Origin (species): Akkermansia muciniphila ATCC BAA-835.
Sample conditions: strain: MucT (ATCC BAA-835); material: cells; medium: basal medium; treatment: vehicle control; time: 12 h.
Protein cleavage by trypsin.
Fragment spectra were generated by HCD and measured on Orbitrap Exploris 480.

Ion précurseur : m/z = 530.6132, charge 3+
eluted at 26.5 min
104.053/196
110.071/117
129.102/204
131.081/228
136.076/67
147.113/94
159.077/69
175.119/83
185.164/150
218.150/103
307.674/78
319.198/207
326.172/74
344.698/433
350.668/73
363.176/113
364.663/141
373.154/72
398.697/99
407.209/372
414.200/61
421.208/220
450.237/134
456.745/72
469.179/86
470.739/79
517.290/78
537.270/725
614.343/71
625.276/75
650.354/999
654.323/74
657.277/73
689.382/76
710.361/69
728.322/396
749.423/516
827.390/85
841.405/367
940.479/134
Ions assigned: 650.354 [y6+]; 537.270 [y5+]; 749.423 [y7+]; 728.322 [b6+]; 841.405 [b7+]; 421.208 [b7++]; 319.198 [y3+]; 129.102 [y1-H2O+]; 104.053 [imm. M]; 364.663 [b6++]; 450.237 [y4+]; 940.479 [b8+]; 110.071 [imm. H]; 218.150 [y2+]; 147.113 [y1+]; 470.739 [b8++]
Leading candidate: MKHMEAIVLSMTAK
Confidence: 99%
Formula: C68H120N18O19S3
Precursor error: +2.4 ppm
Explained intensity: 63%
Bond coverage: 8 of 13
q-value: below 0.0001
Measured neutral mass: 1588.818 Da
Order not fixed by the main ion series: M1-A6